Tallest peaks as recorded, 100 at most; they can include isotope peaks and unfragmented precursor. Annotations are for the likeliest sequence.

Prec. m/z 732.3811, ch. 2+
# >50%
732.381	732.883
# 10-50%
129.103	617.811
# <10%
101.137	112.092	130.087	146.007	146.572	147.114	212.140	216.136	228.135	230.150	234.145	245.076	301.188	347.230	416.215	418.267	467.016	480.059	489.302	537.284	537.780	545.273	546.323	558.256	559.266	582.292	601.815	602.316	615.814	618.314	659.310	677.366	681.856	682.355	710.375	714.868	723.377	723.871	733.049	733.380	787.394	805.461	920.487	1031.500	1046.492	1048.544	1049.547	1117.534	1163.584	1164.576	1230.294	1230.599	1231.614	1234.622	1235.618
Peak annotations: y1 +K = 147.114, y2 +S = 234.145, y3 +L = 347.230, y4 +A = 418.267, y5 +A = 489.302, y6 +G = 546.323, y7 +M = 677.366, y8 +K = 805.461, y9 +D = 920.487, y10 +Q = 1048.544, y11 +D = 1163.584, y11++ = 582.292, y12 +A = 1234.622, y12++ = 617.811, y13++ +K = 681.856, b2 +TK = 230.150, b3 +A = 301.188, b4 +D = 416.215, b6 +QD = 659.310, b7 +K = 787.394, b10 +MGA = 1046.492, b11 +A = 1117.534, b11++ = 559.266, b12++ +L = 615.814, y1-H2O = 129.103, y1-NH3 = 130.087, y2-H2O = 216.136, b2-H2O = 212.140, precursor-H2O++ = 723.377, precursor++ = 732.381, y12++ M+1 = 618.314, y13++ M+1 = 682.355, precursor++ M+1 = 732.883, precursor++ M+2 = 733.380, y10 M+1 = 1049.547, y12 M+1 = 1235.618
Likeliest peptide: TKADQDKMGAALSK
Probability correct: 99%
Mods: none | Formula: C60H106N18O22S | Calculated monoisotopic mass: 1462.7450 Da | Backbone bonds with an ion: 13 of 13 | Precursor neutral mass: 1462.748 Da

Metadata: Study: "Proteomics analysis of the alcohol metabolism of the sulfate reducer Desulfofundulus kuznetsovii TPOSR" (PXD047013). The specimen is from Desulfofundulus sp. TPOSR. Recorded for this sample: strain: TPOSR (DSM 110707); genome: GCF_011393055.1; material: cells; treatment: lactate (20 mM) as electron donor; time: mid-exponential phase. Proteins were cut into peptides with trypsin. Spectra were acquired by HCD fragmentation; the instrument was Orbitrap Exploris 480.